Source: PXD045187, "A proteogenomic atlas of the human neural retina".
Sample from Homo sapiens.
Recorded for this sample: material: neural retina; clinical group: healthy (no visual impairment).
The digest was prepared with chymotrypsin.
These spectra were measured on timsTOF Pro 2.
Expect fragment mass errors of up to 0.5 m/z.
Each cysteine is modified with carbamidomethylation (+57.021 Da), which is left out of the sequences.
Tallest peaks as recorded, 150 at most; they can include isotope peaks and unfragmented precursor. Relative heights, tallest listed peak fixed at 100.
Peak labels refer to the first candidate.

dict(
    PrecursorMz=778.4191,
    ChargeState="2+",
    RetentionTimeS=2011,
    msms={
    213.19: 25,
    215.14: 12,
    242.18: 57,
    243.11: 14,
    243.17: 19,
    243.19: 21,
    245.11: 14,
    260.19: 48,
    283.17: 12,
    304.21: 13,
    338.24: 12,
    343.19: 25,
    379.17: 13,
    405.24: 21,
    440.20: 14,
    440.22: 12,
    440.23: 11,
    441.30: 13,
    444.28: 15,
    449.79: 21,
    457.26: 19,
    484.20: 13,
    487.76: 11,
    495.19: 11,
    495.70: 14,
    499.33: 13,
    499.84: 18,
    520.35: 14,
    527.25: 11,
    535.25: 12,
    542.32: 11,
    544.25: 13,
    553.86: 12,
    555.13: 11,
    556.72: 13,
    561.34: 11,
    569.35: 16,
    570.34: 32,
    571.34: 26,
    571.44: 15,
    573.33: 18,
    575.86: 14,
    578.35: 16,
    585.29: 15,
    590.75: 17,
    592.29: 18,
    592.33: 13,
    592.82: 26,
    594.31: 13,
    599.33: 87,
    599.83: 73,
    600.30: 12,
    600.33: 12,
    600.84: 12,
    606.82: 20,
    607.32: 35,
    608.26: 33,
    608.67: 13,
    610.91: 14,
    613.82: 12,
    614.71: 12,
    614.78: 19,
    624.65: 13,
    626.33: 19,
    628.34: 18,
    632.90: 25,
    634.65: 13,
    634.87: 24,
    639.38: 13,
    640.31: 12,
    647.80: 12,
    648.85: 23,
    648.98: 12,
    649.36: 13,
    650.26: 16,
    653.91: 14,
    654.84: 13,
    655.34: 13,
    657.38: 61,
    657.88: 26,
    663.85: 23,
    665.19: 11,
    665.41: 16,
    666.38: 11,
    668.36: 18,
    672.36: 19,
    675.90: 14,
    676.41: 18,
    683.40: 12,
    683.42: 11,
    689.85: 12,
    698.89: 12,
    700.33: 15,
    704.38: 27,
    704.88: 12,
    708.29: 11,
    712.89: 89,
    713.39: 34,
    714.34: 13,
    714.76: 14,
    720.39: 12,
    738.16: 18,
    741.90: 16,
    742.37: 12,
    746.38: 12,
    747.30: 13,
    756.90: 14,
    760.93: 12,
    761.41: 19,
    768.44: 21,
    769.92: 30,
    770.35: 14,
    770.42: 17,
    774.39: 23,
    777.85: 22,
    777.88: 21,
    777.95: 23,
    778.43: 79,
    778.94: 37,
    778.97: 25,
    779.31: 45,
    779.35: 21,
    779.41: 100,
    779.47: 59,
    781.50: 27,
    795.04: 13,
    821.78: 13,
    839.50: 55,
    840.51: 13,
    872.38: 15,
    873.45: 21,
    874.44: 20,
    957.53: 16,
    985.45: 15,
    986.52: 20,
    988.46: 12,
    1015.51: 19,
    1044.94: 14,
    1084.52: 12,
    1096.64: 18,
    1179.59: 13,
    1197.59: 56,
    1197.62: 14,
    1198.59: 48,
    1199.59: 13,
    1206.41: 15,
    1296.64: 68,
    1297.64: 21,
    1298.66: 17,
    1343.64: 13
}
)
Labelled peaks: 213.19 = b2 | 242.18 = y2-H2O | 260.19 = y2 | 441.30 = b4 | 457.26 = y4-NH3 | 542.32 = a5 | 570.34 = b5 | 585.29 = y5-H2O | 599.33 = b10 2+ | 665.41 = b6-H2O | 683.40 = b6 | 700.33 = y6-NH3 | 712.89 = b12 2+ | 839.50 = b7 | 840.51 = b7 M+1 | 873.45 = y7 | 986.52 = y8 | 1179.59 = b10-H2O | 1197.59 = b10 | 1296.64 = b11 | 1297.64 = b11 M+1 | 1343.64 = y11
Best match: VLIDELRNEDVQL
Confidence: 0.99
Mods: none; Chemical formula: C67H114N18O24; Calculated mass: 1554.8253 Da; Error: -1.1 ppm; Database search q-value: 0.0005; Order taken from the database: V1-L2, I3-D4, N8-D10